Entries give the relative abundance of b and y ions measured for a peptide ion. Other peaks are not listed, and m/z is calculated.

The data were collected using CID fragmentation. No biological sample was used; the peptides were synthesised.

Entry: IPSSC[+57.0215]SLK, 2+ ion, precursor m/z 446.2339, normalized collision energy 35
-----
211.144  5% b2
389.692  100% y7²⁺
594.292  2% y5
681.324  20% y6
778.376  20% y7
-----

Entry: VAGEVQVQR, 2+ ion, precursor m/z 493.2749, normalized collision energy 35
-----
171.113  19% b2
175.119  8% y1
228.134  6% b3
303.178  22% y2
315.190  5% y5²⁺
357.177  29% b4
402.246  27% y3
408.222  27% y7²⁺
443.741  30% y8²⁺
456.245  23% b5
530.305  66% y4
584.304  13% b6
629.373  66% y5
683.372  14% b7
758.416  7% y6
811.431  11% b8
815.437  100% y7
886.474  11% y8
-----

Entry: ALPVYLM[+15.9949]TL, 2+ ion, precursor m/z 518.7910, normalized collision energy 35
-----
185.128  12% b2
233.150  20% y2
282.181  5% b3
380.185  66% y3
381.250  39% b4
493.269  32% y4
544.313  37% b5
656.332  73% y5
657.397  100% b6
804.432  22% b7
852.454  22% y7
905.480  29% b8
-----

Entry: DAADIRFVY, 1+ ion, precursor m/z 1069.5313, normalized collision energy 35
-----
584.319  2% y4
642.321  4% b6
697.403  100% y5
789.389  2% b7
812.430  1% y6
888.457  6% b8
954.504  38% y8
-----

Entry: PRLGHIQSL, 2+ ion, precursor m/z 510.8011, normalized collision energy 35
-----
212.637  1% b4²⁺
219.134  6% y2
254.161  6% b2
281.166  2% b5²⁺
337.708  10% b6²⁺
347.193  8% y3
367.245  4% b3
384.224  1% y7²⁺
401.738  100% b7²⁺
424.267  8% b4
445.254  83% b8²⁺
460.277  6% y4
462.275  5% y8²⁺
561.326  23% b5
597.336  3% y5
654.357  3% y6
674.410  36% b6
767.441  5% y7
802.468  10% b7
889.500  3% b8
-----

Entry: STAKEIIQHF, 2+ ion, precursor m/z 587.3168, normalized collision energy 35
-----
189.087  2% b2
303.145  46% y2
372.219  1% b7²⁺
388.219  7% b4
431.204  12% y3
436.248  1% b8²⁺
457.758  19% y7²⁺
493.277  32% y8²⁺
504.777  100% b9²⁺
517.262  16% b5
544.288  36% y4
630.346  21% b6
657.372  25% y5
743.430  26% b7
786.414  47% y6
871.488  55% b8
914.509  9% y7
985.547  8% y8
1008.547  3% b9
-----

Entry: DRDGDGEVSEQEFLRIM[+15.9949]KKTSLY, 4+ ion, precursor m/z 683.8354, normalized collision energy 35
-----
373.141  4% b7²⁺
387.162  2% b3
422.675  7% b8²⁺
444.184  3% b4
466.191  9% b9²⁺
472.607  2% y11³⁺
530.713  4% b10²⁺
558.308  6% y13³⁺
559.211  13% b5
578.331  16% y9²⁺
601.322  6% y14³⁺
611.340  3% y5
616.232  7% b6
630.333  49% y15³⁺
634.873  9% y10²⁺
659.263  8% b12²⁺
663.356  18% y16³⁺
665.302  2% b17³⁺
706.370  1% y17³⁺
708.408  38% y11²⁺
725.377  7% y18³⁺
739.435  3% y6
745.275  66% b7
750.699  1% b19³⁺
763.719  3% y19³⁺
772.929  57% y12²⁺
782.726  2% y20³⁺
784.381  2% b20³⁺
789.339  2% b14²⁺
813.392  1% b21³⁺
836.958  77% y13²⁺
844.343  40% b8
851.087  26% b22³⁺
867.390  2% b15²⁺
873.102  1% y22³⁺
886.470  4% y7
901.479  42% y14²⁺
931.375  10% b9
944.995  100% y15²⁺
994.530  13% y16²⁺
997.450  1% b17²⁺
999.554  2% y8
1060.418  7% b10
1061.497  3% b18²⁺
-----

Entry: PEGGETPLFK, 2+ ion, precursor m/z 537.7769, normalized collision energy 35
-----
227.103  22% b2
284.124  4% b3
294.181  5% y2
341.146  1% b4
407.265  1% y3
424.729  1% y8²⁺
470.188  6% b5
489.251  2% y9²⁺
504.318  14% y4
571.236  3% b6
605.366  14% y5
668.289  1% b7
734.408  4% y6
781.373  6% b8
791.430  7% y7
848.451  100% y8
928.441  4% b9
977.494  23% y9
-----